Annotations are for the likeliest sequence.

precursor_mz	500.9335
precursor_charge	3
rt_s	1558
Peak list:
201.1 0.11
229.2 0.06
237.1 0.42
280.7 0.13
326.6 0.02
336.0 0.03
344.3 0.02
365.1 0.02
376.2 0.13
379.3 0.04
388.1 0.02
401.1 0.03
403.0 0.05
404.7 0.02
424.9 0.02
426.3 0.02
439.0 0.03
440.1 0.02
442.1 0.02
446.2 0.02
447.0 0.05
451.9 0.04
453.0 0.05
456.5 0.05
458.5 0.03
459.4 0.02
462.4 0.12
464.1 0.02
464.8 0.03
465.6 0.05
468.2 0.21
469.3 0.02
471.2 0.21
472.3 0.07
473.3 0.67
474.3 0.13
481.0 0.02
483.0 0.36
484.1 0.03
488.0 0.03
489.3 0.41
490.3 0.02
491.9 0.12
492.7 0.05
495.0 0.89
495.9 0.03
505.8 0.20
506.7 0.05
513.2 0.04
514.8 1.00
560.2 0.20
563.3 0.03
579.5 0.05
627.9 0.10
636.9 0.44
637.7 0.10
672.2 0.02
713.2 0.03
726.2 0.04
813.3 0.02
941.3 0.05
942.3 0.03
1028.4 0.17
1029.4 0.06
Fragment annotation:
376.2 y1
473.3 y2
237.1 y2++
560.2 y3
280.7 y3++
579.5 y8++
636.9 y9++
229.2 b2
726.2 b6
813.3 b7
941.3 b8
471.2 b8++
1028.4 b9
514.8 b9++
563.3 b10++
627.9 y9-H2O++
462.4 b8-H2O++
505.8 b9-H2O++
201.1 a2
495.0 precursor-H2O+++
474.3 y2 13C
942.3 b8 13C
1029.4 b9 13C
Top candidate: DLDRPESQSPK(tmt)
Estimated confidence: 99%
Modified residues: a TMT 6/10/11-plex tag on K11 | Molecular formula: C60[13C]4H106N17[15N]O23 | Monoisotopic mass: 1499.7783 Da | Precursor error: +0.3 ppm | Share of listed intensity explained: 69% | Bond coverage: 7 of 10 | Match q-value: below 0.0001 | Order not shown by the fragments: D1-L2, R4-E6

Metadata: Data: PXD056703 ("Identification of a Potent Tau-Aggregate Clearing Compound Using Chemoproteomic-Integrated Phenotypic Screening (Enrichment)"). The sample derives from Homo sapiens. Recorded for this sample: strain: SH-SY5Y; material: cell lysate; extract: streptavidin enrichment of probe-labelled proteins. Digestion of the proteins employed trypsin. These are CID spectra acquired on Orbitrap Fusion Lumos. Low-resolution MS/MS; allow 0.5 m/z on fragment masses.